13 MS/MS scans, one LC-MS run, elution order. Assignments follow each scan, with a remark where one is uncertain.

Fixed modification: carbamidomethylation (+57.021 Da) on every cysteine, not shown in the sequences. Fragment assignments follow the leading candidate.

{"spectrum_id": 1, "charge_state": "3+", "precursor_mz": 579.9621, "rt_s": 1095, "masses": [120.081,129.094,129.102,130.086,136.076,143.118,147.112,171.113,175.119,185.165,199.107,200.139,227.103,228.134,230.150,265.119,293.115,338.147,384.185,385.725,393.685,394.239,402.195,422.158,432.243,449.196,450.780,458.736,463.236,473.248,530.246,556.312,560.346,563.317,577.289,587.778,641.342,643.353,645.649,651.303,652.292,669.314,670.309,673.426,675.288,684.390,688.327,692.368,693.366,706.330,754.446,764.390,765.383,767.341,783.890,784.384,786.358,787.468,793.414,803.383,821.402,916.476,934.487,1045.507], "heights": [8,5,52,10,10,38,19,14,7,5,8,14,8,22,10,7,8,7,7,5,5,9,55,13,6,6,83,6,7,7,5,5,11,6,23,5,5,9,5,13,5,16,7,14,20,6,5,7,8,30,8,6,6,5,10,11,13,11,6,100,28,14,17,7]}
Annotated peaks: 147.112 is y1 +K, 577.289 is y4 +NCR, 706.330 is y5 +E, 803.383 is y6 +P, 402.195 is y6²⁺, 916.476 is y7 +L, 458.736 is y7²⁺, 1045.507 is y8 +E, 587.778 is y9²⁺ +E, 669.314 is y10²⁺ +Y, 783.890 is y12²⁺ +TK, 171.113 is b2 +GI, 563.317 is b5 +TKY, 692.368 is b6 +E, 821.402 is b7 +E, 934.487 is b8 +L, 129.102 is y1-H2O, 130.086 is y1-NH3, 688.327 is y5-H2O, 786.358 is y6-NH3, 393.685 is y6-NH3²⁺, 143.118 is a2, 793.414 is a7, 199.107 is internal PE-CO, 227.103 is internal PE, 230.150 is internal TK, 265.119 is internal YE-CO, 293.115 is internal YE, 422.158 is internal YEE, 136.076 is Y immonium, 693.366 is b6 M+1, 784.384 is y12²⁺ M+1
Ranking:
1. GITKYEELPENCRK selected as M+1, probability 99%
PTMs: only the fixed ones | Cleavages seen: 9 of 13

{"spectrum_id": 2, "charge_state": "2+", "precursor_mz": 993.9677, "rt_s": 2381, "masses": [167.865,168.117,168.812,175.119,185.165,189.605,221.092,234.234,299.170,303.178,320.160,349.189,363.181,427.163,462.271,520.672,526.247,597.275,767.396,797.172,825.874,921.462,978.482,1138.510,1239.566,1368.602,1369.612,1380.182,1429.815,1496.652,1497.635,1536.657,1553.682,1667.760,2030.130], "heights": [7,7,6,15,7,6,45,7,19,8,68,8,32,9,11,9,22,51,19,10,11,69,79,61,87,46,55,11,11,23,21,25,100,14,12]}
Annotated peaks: 175.119 is y1 +R, 363.181 is y3 +GM, 526.247 is y4 +Y, 597.275 is y5 +A, 921.462 is y9, 978.482 is y10 +G, 1138.510 is y11 +C, 1239.566 is y12 +T, 1368.602 is y13 +E, 1496.652 is y14 +Q, 1553.682 is y15 +G, 221.092 is b2 +YG, 320.160 is b3 +V, 1536.657 is y15-NH3, 299.170 is internal LGQ, 1369.612 is y13 M+1
Ranking:
1. YGVLGQETCGPGGIAYGMR selected as M+1, probability 99%
PTMs: only the fixed ones | Cleavages seen: 13 of 18

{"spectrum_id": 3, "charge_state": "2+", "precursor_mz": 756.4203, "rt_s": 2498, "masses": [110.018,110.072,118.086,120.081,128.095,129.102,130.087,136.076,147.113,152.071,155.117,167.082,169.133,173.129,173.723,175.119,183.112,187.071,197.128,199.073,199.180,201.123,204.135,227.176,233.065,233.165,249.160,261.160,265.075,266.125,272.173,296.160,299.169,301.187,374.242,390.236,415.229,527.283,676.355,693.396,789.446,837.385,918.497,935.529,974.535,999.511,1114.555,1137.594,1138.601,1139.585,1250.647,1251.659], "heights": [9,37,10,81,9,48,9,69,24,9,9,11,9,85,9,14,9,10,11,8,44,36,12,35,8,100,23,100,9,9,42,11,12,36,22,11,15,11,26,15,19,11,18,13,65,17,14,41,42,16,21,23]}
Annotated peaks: 147.113 is y1 +K, 390.236 is y4 +GSV, 676.355 is y7 +NTA, 789.446 is y8 +I, 974.535 is y11 +GGA, 1137.594 is y12 +Y, 261.160 is b2 +FL, 374.242 is b3 +L, 129.102 is y1-H2O, 130.087 is y1-NH3, 233.165 is a2, 199.180 is internal LL-CO, 227.176 is internal LL, 120.081 is F immonium, 136.076 is Y immonium, 1138.601 is y12 M+1
Ranking:
1. FLLYGGAINTAGSVK selected as M+1, probability 99%
PTMs: none | Cleavages seen: 7 of 14

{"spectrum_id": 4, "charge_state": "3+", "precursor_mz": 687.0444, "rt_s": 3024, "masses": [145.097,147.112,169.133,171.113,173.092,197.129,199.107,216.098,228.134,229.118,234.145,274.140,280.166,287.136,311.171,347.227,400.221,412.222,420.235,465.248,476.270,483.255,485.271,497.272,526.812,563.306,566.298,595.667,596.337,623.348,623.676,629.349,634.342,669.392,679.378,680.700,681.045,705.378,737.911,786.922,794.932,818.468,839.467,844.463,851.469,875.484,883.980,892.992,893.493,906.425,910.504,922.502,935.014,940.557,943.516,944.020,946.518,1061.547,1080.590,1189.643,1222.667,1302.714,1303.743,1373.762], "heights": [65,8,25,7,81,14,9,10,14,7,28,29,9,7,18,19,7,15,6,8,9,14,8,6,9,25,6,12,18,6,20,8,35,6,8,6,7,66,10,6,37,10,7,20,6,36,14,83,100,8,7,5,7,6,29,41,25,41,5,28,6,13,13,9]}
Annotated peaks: 147.112 is y1 +K, 234.145 is y2 +S, 347.227 is y3 +L, 476.270 is y4 +E, 563.306 is y5 +S, 634.342 is y6 +A, 705.378 is y7 +A, 818.468 is y8 +I, 875.484 is y9 +G, 946.518 is y10 +A, 1061.547 is y11 +D, 1189.643 is y12 +K, 1373.762 is y14 +AL, 737.911 is y15²⁺ +T, 794.932 is y16²⁺ +N, 844.463 is y17²⁺ +V, 892.992 is y18²⁺ +P, 595.667 is y18³⁺, 943.516 is y19²⁺ +T, 629.349 is y19³⁺, 173.092 is b2 +TA, 274.140 is b3 +T, 465.248 is y10-NH3²⁺, 883.980 is y18-H2O²⁺, 566.298 is b6-H2O, 851.469 is b9-H2O, 145.097 is a2, 680.700 is parent-H2O³⁺, 169.133 is internal PV-CO, 171.113 is internal GI, 197.129 is internal PV, 199.107 is internal TP, 216.098 is internal NT, 287.136 is internal NTA, 311.171 is internal PVN, 400.221 is internal NTAL, 412.222 is internal TPVN, 483.255 is internal PVNTA, 596.337 is internal PVNTAL, 893.493 is y18²⁺ M+1, 944.020 is y19²⁺ M+1
Ranking:
1. TATPVNTALKDAGIAASELSK selected as M+1, probability 99%
PTMs: none | Cleavages seen: 18 of 20

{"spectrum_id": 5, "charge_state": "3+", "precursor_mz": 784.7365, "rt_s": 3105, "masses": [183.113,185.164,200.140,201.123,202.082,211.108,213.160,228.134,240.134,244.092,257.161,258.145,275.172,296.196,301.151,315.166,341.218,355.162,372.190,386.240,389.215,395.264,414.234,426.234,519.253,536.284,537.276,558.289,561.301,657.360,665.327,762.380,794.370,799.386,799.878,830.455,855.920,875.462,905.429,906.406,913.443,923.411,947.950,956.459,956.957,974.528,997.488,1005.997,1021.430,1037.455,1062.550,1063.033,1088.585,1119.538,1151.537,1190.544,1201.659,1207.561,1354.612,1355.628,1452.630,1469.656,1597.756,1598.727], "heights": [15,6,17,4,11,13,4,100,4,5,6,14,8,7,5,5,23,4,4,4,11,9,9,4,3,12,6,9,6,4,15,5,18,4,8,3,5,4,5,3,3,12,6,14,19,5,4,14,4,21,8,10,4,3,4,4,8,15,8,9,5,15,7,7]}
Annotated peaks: 275.172 is y2 +QK, 389.215 is y3 +N, 536.284 is y4 +F, 665.327 is y5 +E, 794.370 is y6 +E, 923.411 is y7 +E, 1037.455 is y8 +N, 1207.561 is y10 +GI, 1469.656 is y12 +DF, 1597.756 is y13 +K, 799.386 is y13²⁺, 855.920 is y14²⁺ +L, 956.459 is y16²⁺ +SN, 1005.997 is y17²⁺ +V, 228.134 is b2 +LN, 341.218 is b3 +I, 1201.659 is b11, 257.161 is y2-H2O, 258.145 is y2-NH3, 372.190 is y3-NH3, 519.253 is y4-NH3, 1190.544 is y10-NH3, 1452.630 is y12-NH3, 947.950 is y16-NH3²⁺, 997.488 is y17-NH3²⁺, 211.108 is b2-NH3, 200.140 is a2, 185.164 is internal IV-CO, 202.082 is internal SN, 213.160 is internal IV, 244.092 is internal NE, 301.151 is internal VSN, 315.166 is internal SNL, 414.234 is internal NIVS, 956.957 is y16²⁺ M+1
Ranking:
1. LNIVSNLKDFGINEEEFNQK selected as M+1, probability 99%
PTMs: none | Cleavages seen: 15 of 19

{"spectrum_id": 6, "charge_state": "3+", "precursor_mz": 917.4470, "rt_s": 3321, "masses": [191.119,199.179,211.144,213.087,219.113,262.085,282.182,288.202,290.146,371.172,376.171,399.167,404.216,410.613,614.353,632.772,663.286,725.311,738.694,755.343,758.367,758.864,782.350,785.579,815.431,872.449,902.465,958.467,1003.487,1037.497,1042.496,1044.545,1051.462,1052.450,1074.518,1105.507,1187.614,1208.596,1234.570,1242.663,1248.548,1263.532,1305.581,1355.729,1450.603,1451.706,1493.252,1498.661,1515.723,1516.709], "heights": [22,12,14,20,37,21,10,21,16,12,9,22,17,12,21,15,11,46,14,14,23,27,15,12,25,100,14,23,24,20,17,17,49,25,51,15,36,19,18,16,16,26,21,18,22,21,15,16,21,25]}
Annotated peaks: 404.216 is y4, 614.353 is y6 +PI, 815.431 is y9 +GGS, 872.449 is y10 +G, 1003.487 is y11 +M, 1074.518 is y12 +A, 1187.614 is y13 +I, 1051.462 is b9, 1263.532 is b11 +PD, 725.311 is b12²⁺ +W, 399.167 is internal PDW
Ranking:
1. GAEVM[+15.9949]RDFEPDWIIAMGGGSPIDAAK selected as M+1, probability 90%
PTMs: oxidation on M5 | Cleavages seen: 10 of 25

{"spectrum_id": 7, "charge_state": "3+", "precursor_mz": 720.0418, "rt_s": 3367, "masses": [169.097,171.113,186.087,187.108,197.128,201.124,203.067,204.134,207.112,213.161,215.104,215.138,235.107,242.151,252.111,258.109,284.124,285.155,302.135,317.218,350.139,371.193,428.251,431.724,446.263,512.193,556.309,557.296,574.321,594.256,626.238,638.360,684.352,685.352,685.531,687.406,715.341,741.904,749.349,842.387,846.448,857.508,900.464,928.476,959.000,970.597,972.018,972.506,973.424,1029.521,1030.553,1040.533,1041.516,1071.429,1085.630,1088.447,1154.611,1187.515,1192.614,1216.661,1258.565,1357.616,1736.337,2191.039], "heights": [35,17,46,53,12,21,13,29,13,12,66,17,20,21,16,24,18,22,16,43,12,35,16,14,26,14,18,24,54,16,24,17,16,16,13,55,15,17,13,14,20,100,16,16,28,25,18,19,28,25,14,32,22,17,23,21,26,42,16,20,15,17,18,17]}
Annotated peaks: 204.134 is y2 +GK, 317.218 is y3 +I, 446.263 is y4 +E, 574.321 is y5 +Q, 687.406 is y6 +L, 857.508 is y8 +GL, 970.597 is y9 +I, 1085.630 is y10 +D, 1216.661 is y11 +M, 928.476 is y16²⁺, 972.018 is y17²⁺ +S, 1029.521 is y18²⁺ +D, 215.104 is b2 +VD, 302.135 is b3 +S, 1187.515 is b10, 594.256 is b10²⁺, 1357.616 is b12 +IG, 428.251 is y4-H2O, 556.309 is y5-H2O, 557.296 is y5-NH3, 846.448 is y15-NH3²⁺, 284.124 is b3-H2O, 187.108 is a2, 171.113 is internal IG, 203.067 is internal DS, 207.112 is internal SF-CO, 235.107 is internal SF, 242.151 is internal LQ, 252.111 is internal NH, 258.109 is internal QE, 371.193 is internal LQE, 512.193 is internal HQMD
Ranking:
1. VDSFLNHQMDIGLLQEIGK selected as M+1, probability 99%
PTMs: none | Cleavages seen: 13 of 18

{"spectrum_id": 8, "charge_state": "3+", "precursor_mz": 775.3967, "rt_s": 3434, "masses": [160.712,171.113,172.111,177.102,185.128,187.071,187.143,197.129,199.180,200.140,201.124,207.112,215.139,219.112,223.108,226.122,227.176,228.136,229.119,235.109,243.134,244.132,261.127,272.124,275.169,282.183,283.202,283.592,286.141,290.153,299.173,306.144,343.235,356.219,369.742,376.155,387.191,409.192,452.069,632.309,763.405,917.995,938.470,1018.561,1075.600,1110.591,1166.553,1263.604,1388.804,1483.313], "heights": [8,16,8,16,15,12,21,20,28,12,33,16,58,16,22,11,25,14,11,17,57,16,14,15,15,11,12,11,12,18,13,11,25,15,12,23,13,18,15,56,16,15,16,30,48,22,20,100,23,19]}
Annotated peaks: 275.169 is y2 +QK, 938.470 is y8, 1166.553 is y10 +PM, 1263.604 is y11 +P, 632.309 is y11²⁺, 243.134 is b2 +EL, 356.219 is b3 +I, 215.139 is a2, 286.141 is internal GLD, 306.144 is internal ASF, 387.191 is internal LDAS
Ranking:
1. ELILGLDASFPPMGFTDKDQK selected as M+2, probability 90%
PTMs: none | Cleavages seen: 6 of 20

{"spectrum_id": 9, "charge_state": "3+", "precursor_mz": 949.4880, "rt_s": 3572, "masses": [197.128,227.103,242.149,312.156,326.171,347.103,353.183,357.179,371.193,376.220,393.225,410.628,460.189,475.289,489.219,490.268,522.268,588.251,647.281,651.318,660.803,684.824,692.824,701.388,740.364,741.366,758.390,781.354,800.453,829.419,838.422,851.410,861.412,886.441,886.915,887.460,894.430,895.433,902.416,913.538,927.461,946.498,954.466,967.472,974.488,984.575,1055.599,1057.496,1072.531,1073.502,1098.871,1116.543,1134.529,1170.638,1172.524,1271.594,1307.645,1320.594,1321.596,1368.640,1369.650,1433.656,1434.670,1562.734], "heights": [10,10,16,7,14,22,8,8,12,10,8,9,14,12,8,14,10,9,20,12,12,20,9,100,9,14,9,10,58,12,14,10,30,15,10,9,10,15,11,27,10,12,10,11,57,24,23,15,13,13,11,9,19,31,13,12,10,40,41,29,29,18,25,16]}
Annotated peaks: 376.220 is y4, 475.289 is y5 +V, 701.388 is y7 +PE, 800.453 is y8 +V, 913.538 is y9 +I, 984.575 is y10 +A, 1170.638 is y12 +DA, 647.281 is b5, 861.412 is b7 +TL, 974.488 is b8 +I, 1134.529 is b9 +C, 1320.594 is b11 +GE, 660.803 is b11²⁺, 895.433 is b15²⁺, 1072.531 is b19²⁺, 886.915 is b15-NH3²⁺, 946.498 is a8, 197.128 is internal VP, 227.103 is internal PE, 242.149 is internal LQ, 326.171 is internal VPE, 347.103 is internal CGE, 353.183 is internal ELQ-H2O, 357.179 is internal QLD, 371.193 is internal ELQ, 460.189 is internal ICGE, 1321.596 is b11 M+1
Ranking:
1. RDYPDTLICGELQLDAAIVPEVAASK selected as M+2, probability 90%
2. RDYPDTLICGELQ[+0.9840]LDAAIVPEVAASK selected as M+1, probability 10%
PTMs: only the fixed ones | Cleavages seen: 13 of 25

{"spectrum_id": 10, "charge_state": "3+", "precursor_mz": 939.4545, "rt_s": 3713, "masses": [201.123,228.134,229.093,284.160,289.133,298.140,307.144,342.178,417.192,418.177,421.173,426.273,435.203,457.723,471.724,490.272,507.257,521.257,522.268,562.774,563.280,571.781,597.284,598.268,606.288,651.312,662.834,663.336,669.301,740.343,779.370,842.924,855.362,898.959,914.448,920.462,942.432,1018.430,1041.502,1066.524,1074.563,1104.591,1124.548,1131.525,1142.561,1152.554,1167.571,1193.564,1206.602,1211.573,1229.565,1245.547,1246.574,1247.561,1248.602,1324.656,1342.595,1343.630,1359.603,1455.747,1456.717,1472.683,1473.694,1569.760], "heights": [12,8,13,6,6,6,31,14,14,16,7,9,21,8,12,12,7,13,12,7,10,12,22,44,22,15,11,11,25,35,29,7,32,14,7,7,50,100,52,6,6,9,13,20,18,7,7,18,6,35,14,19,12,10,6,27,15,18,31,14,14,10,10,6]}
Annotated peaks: 307.144 is y2 +CK, 435.203 is y3 +Q, 598.268 is y4 +Y, 669.301 is y5 +A, 740.343 is y6 +A, 855.362 is y7 +D, 1018.430 is y8 +Y, 1131.525 is y9 +I, 1245.547 is y10 +N, 1359.603 is y11 +N, 1472.683 is y12 +I, 522.268 is b5, 651.312 is b6 +E, 779.370 is b7 +Q, 942.432 is b8 +Y, 471.724 is b8²⁺, 1041.502 is b9 +V, 521.257 is b9²⁺, 1142.561 is b10 +T, 571.781 is b10²⁺, 1229.565 is b11 +S, 1455.747 is b13 +LI, 1569.760 is b14 +N, 898.959 is b16²⁺ +NI, 289.133 is y2-H2O, 417.192 is y3-H2O, 418.177 is y3-NH3, 1342.595 is y11-NH3, 1124.548 is b10-H2O, 562.774 is b10-H2O²⁺, 1211.573 is b11-H2O, 606.288 is b11-H2O²⁺, 1324.656 is b12-H2O, 662.834 is b12-H2O²⁺, 201.123 is internal VT, 228.134 is internal IN, 229.093 is internal NN, 342.178 is internal INN, 421.173 is internal EQY, 563.280 is b10-H2O²⁺ M+1, 663.336 is b12-H2O²⁺ M+1, 1473.694 is y12 M+1
Ranking:
1. AALEHEQYVTSLINNIYDAAYQCK selected as M+2, probability 99%
PTMs: only the fixed ones | Cleavages seen: 18 of 23

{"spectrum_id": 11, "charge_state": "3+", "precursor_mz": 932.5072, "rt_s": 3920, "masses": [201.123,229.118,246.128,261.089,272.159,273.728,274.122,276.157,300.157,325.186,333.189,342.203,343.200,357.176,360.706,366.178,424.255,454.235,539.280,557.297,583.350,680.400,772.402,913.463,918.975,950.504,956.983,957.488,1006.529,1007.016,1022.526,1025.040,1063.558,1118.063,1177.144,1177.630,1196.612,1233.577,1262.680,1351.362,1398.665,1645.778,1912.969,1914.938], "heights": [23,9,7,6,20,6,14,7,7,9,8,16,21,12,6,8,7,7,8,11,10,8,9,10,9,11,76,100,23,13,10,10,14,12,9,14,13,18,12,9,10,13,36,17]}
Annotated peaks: 276.157 is y2 +EK, 1233.577 is y11, 1645.778 is y15, 1912.969 is y18 +PGI, 956.983 is y18²⁺, 1006.529 is y19²⁺ +V, 201.123 is b2 +TV, 272.159 is b3 +A, 343.200 is b4 +A, 557.297 is b6 +VD, 325.186 is b4-H2O, 424.255 is b5-H2O, 539.280 is b6-H2O, 229.118 is internal DL, 300.157 is internal IGE, 342.203 is internal DLL, 357.176 is internal AAVD, 454.235 is internal PGIGE, 957.488 is y18²⁺ M+1
Ranking:
1. TVAAVDLLVPGIGEIIGGSQREDDLEK selected as M+1, probability 90%
PTMs: none | Cleavages seen: 9 of 26

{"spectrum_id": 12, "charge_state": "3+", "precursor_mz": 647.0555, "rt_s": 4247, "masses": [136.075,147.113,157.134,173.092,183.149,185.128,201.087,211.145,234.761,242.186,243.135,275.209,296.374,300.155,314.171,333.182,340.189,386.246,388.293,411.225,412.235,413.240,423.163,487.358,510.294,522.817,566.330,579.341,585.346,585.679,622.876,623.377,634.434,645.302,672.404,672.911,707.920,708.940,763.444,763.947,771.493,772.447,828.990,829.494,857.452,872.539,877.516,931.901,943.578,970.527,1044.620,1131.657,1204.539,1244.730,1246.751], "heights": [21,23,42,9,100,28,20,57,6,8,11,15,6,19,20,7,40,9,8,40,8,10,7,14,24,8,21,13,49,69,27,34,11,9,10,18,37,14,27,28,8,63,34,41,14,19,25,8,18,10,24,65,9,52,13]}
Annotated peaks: 147.113 is y1 +K, 275.209 is y2 +K, 388.293 is y3 +L, 487.358 is y4 +V, 634.434 is y5 +F, 771.493 is y6 +H, 386.246 is y6²⁺, 872.539 is y7 +T, 943.578 is y8 +A, 1044.620 is y9 +T, 522.817 is y9²⁺, 1131.657 is y10 +S, 566.330 is y10²⁺, 1244.730 is y11 +L, 622.876 is y11²⁺, 672.404 is y12²⁺ +V, 707.920 is y13²⁺ +A, 772.447 is y14²⁺ +E, 828.990 is y15²⁺ +L, 877.516 is y16²⁺ +P, 585.346 is y16³⁺, 185.128 is b2 +LA, 763.444 is y14-H2O²⁺, 763.947 is y14-NH3²⁺, 157.134 is a2, 173.092 is internal TA, 183.149 is internal PL-CO, 201.087 is internal EA, 211.145 is internal PL, 242.186 is internal LK, 243.135 is internal LE, 300.155 is internal EAV, 314.171 is internal LEA, 340.189 is internal PLE, 411.225 is internal APLE, 413.240 is internal LEAV, 510.294 is internal PLEAV, 623.377 is internal PLEAVL, 585.679 is y16³⁺ M+1, 672.911 is y12²⁺ M+1, 829.494 is y15²⁺ M+1
Ranking:
1. LAPLEAVLSTATHFVLKK selected as M+1, probability 99%
PTMs: none | Cleavages seen: 16 of 17

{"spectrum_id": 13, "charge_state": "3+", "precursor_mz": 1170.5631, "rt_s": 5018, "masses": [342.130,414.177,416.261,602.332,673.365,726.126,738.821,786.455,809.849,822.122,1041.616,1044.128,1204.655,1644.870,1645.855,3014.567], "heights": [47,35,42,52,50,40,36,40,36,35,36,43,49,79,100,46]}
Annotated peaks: 416.261 is y4, 602.332 is y6 +AD, 673.365 is y7 +A, 786.455 is y8 +I, 1041.616 is y11 +AAI, 1204.655 is y12 +Y, 1644.870 is y16, 414.177 is b4-H2O, 342.130 is internal PED
Ranking:
1. LACSPDDTLGNM[+15.9949]PFEVTPEDVYAAIIAADALGR selected as M+1, probability 45%
2. LACSP[+15.9949]DDTLGNMPFEVTPEDVYAAIIAADALGR selected as M+1, probability 5%
3. LACSPDDTLGNMP[+15.9949]FEVTPEDVYAAIIAADALGR selected as M+1, probability 5%

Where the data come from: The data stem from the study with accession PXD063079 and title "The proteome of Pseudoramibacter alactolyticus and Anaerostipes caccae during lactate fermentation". The study covers Anaerostipes caccae and Pseudoramibacter alactolyticus. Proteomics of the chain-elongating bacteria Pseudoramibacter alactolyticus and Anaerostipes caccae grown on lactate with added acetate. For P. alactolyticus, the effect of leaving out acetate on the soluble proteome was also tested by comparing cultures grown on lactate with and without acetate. Recorded for this sample: material: cells; time: mid-exponential phase. The peptides come from proteins digested with trypsin. The measurements used Q Exactive as the mass spectrometer and HCD for fragmentation.